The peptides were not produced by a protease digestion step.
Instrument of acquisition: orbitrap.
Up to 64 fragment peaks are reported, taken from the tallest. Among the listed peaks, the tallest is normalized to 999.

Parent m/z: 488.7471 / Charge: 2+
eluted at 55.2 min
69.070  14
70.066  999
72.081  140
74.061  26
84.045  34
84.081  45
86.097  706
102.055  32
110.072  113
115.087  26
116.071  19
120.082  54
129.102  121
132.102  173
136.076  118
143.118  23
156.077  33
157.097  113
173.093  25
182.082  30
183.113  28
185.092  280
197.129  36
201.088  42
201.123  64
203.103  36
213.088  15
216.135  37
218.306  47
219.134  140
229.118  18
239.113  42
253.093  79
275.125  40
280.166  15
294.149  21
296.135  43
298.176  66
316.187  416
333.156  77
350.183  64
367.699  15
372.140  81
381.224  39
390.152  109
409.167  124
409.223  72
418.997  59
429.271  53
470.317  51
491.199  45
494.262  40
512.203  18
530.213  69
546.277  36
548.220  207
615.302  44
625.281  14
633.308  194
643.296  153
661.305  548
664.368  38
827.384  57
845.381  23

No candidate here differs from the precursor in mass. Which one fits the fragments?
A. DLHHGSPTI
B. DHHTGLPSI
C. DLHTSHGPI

Candidate B, DHHTGLPSI. Count the b and y ions that match: 3 for A, 9 for B and 3 for C.

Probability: 99%
Labelled peaks:
* 70.07 = imm P
* 74.06 = imm T
* 86.10 = imm L/I
* 110.07 = imm H
* 132.10 = y1
* 157.10 = int. PS-CO
* 185.09 = int. PS
* 201.12 = y2-H2O
* 219.13 = y2
* 239.11 = int. HT
* 253.09 = b2
* 275.13 = int. HH
* 296.14 = int. HTG
* 298.18 = y3-H2O
* 316.19 = y3
* 372.14 = b3-H2O
* 390.15 = b3
* 429.27 = y4
* 491.20 = b4
* 530.21 = b5-H2O
* 548.22 = b5
* 633.31 = a6
* 643.30 = b6-H2O
* 661.31 = b6
* 827.38 = b8-H2O